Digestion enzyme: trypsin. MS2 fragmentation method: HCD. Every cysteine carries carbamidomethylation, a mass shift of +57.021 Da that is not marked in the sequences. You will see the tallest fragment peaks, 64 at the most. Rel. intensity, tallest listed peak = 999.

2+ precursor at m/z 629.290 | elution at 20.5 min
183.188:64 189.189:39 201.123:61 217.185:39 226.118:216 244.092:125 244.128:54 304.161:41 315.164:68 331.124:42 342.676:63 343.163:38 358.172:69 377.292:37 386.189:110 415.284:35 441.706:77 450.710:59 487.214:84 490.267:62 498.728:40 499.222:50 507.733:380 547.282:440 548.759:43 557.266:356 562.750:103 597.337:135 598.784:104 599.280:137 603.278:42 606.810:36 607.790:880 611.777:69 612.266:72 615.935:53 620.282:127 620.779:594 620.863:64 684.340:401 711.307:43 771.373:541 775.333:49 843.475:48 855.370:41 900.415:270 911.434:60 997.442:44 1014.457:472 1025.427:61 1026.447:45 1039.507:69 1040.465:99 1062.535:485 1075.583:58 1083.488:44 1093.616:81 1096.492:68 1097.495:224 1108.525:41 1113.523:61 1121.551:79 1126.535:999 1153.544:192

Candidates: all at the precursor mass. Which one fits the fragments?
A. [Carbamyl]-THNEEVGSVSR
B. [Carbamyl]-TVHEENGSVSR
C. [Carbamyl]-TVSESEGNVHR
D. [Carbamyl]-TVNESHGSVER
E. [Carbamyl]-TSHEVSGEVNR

Best fit: D

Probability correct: 0.90
Marked peaks: 226.118 b2-H2O, 244.092 internal-NE, 244.128 b2, 304.161 y2, 331.124 internal-NES, 342.676 y6(2+), 343.163 internal-VNE, 358.172 b3, 386.189 y7(2+), 441.706 y8-H2O(2+), 450.710 y8(2+), 487.214 b4, 490.267 y4, 498.728 y9-H2O(2+), 499.222 y9-NH3(2+), 507.733 y9(2+), 547.282 y5, 548.759 y10-NH3(2+), 557.266 y10(2+), 620.282 parent-H2O(2+), 620.779 parent-NH3(2+), 684.340 y6, 711.307 b6, 771.373 y7, 900.415 y8, 1014.457 y9, 1096.492 y10-NH3, 1113.523 y10